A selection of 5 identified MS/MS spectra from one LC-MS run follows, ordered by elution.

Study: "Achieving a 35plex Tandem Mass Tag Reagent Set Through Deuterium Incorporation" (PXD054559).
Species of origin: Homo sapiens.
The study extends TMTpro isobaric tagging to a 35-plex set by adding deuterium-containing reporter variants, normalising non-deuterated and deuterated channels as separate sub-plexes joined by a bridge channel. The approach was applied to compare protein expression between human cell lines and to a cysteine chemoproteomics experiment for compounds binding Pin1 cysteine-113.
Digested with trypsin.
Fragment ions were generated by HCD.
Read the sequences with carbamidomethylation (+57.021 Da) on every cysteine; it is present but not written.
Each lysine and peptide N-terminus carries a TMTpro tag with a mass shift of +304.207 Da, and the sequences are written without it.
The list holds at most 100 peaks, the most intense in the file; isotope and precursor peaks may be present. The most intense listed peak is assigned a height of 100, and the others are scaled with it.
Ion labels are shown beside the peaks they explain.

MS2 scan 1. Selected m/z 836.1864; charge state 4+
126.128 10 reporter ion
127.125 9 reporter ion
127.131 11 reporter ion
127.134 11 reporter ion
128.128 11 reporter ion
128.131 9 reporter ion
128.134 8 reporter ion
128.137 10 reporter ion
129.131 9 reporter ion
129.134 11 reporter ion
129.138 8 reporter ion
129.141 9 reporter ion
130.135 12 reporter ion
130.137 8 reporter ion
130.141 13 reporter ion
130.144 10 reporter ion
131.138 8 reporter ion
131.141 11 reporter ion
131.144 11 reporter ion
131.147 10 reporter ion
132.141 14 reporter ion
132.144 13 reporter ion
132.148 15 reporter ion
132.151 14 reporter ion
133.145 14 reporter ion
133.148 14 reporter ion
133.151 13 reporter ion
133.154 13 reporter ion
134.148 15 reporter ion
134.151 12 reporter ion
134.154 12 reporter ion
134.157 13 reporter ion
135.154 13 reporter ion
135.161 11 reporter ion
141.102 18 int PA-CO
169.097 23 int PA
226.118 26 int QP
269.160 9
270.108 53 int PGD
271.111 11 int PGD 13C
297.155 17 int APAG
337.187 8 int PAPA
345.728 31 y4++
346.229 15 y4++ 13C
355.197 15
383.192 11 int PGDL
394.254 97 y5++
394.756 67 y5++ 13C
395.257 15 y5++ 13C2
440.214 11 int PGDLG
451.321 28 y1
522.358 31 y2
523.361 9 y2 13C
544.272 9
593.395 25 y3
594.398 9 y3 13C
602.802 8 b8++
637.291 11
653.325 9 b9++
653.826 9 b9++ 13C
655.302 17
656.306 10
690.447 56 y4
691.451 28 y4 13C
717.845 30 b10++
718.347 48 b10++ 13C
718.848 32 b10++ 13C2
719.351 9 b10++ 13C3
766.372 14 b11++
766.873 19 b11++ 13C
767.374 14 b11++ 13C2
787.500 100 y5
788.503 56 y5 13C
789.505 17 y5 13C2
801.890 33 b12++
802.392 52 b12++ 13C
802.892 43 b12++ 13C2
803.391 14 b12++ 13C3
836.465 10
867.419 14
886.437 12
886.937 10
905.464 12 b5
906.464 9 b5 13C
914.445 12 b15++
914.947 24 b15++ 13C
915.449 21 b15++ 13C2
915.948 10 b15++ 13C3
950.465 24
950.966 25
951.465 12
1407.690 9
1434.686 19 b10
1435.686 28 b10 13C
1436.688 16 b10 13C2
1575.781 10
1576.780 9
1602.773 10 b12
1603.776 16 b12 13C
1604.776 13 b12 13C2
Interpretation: DRAEEPMATEPAPAGAPGDLGSQPPAAK picked at isotope +2
Confidence in the match: 0.99
Other possibilities: nothing close
Monoisotopic mass: 3338.7062 Da
Species: Homo sapiens

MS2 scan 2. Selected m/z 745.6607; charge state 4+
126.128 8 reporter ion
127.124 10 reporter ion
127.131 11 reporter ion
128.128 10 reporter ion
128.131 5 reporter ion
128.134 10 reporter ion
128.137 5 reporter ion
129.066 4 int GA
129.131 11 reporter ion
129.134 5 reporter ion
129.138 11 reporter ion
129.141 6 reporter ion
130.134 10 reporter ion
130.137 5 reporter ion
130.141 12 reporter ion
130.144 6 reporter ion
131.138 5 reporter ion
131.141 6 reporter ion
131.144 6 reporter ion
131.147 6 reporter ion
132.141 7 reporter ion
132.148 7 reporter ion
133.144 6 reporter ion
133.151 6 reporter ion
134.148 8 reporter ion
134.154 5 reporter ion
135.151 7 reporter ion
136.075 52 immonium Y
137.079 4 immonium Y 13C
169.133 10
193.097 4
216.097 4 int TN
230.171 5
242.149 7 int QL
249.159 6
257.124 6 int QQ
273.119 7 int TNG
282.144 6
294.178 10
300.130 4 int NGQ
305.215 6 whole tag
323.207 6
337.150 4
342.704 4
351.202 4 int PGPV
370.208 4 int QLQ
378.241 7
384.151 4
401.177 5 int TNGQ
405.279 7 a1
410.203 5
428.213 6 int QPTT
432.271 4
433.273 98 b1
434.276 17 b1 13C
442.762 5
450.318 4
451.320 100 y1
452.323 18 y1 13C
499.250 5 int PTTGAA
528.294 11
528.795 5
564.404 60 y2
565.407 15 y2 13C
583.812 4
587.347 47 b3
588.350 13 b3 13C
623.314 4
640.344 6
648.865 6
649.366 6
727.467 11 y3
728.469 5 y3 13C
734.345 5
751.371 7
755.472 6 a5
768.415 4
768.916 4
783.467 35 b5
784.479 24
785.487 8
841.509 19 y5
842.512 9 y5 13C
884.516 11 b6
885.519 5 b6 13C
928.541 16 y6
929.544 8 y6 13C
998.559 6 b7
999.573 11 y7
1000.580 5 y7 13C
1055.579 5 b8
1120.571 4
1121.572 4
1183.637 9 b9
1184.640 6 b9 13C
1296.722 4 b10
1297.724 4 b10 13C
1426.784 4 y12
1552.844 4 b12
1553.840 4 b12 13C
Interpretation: QPGPVTNGQLQQPTTGAASGGYIK picked at isotope +1
Confidence in the match: 0.99
Other possibilities: nothing close
Monoisotopic mass: 2977.6118 Da
Species: Homo sapiens

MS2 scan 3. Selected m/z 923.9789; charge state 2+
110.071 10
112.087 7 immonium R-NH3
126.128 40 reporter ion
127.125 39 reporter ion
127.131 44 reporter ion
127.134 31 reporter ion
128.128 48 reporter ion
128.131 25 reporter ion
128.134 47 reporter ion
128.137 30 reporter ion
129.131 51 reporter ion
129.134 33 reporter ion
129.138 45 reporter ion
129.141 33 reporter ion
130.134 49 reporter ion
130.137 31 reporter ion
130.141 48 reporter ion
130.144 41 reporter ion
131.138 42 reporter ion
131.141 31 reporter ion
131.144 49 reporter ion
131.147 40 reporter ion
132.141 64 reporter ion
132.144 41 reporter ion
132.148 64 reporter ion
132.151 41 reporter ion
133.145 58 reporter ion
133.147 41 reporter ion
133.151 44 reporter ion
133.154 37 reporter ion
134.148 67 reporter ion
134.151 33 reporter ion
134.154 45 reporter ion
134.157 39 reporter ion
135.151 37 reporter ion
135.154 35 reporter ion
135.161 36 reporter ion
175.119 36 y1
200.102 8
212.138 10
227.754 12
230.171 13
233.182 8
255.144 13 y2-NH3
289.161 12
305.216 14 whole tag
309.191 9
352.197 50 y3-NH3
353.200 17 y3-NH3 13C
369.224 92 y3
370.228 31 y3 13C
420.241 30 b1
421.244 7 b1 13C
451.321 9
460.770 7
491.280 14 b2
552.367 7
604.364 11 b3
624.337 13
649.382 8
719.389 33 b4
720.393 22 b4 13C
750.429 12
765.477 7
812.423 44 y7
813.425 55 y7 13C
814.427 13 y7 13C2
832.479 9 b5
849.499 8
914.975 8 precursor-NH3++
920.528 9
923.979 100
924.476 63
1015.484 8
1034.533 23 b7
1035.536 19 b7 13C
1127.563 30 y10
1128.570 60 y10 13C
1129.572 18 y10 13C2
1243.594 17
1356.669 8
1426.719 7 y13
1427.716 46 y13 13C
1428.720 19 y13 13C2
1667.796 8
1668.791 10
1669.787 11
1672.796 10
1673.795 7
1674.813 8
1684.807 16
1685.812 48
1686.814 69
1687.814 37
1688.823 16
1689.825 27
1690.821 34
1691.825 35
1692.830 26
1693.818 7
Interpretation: DALDLSDINSEPPR picked at isotope +1
Confidence in the match: 0.99
Other possibilities: nothing close
Monoisotopic mass: 1844.9441 Da
Species: Homo sapiens

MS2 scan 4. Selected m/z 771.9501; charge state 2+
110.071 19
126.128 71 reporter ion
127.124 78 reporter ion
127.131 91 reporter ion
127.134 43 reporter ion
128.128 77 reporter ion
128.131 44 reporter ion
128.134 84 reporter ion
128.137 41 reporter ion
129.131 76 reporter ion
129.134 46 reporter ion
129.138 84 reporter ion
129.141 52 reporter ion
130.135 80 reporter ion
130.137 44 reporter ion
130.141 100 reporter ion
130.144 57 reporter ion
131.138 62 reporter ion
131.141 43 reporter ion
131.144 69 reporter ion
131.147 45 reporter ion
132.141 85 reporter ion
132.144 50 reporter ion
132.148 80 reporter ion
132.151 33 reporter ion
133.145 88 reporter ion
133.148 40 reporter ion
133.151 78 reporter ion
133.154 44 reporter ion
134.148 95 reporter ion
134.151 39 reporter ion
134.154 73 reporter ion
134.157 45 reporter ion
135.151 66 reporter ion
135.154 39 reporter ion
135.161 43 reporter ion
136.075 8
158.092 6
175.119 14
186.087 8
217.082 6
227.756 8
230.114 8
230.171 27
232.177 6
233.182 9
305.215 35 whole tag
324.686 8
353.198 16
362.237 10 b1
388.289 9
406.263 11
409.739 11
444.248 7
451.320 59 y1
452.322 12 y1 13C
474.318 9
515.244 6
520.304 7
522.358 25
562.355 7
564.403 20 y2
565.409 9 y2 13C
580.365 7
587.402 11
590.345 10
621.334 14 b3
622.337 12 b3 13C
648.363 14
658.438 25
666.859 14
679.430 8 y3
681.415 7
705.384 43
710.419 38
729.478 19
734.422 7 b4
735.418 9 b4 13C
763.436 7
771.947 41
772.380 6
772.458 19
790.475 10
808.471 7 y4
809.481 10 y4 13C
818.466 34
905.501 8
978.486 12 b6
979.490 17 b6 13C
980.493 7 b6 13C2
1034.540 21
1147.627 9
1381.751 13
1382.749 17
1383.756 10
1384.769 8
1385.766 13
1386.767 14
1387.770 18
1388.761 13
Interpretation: GMQLEDLK picked at isotope +1
Confidence in the match: 0.99
Other possibilities: nothing close
Monoisotopic mass: 1540.8780 Da
Species: Homo sapiens

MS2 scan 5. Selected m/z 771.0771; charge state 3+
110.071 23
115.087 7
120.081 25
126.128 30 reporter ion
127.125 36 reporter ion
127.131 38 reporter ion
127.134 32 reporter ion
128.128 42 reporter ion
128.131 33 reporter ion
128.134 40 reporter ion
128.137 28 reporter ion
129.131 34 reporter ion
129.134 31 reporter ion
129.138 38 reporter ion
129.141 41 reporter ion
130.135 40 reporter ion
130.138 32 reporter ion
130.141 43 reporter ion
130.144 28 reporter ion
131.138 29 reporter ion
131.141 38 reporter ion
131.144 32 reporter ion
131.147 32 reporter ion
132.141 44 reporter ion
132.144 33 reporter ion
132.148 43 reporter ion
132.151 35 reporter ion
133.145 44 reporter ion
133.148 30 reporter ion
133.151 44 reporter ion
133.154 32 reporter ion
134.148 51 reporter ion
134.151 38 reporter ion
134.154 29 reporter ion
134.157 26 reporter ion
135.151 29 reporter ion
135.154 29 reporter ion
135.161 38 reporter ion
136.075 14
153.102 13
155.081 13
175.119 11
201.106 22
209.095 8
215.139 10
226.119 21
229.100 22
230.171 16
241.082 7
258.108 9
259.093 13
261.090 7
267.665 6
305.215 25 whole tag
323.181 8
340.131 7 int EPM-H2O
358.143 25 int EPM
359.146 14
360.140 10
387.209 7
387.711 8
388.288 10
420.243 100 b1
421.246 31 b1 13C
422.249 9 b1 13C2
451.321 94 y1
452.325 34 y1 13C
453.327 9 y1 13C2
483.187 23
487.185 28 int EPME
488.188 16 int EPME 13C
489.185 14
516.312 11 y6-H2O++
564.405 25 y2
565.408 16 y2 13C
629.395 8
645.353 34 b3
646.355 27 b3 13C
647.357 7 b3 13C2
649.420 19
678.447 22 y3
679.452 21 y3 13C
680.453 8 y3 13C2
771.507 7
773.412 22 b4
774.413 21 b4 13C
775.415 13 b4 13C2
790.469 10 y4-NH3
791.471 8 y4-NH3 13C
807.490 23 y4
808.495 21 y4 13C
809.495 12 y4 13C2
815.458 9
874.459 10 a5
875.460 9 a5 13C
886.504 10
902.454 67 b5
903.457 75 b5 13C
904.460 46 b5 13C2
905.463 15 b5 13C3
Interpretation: DPQQEPMEEIENLK picked at isotope +3
Confidence in the match: 0.99
Other possibilities: nothing close
Monoisotopic mass: 2307.1914 Da
Species: Homo sapiens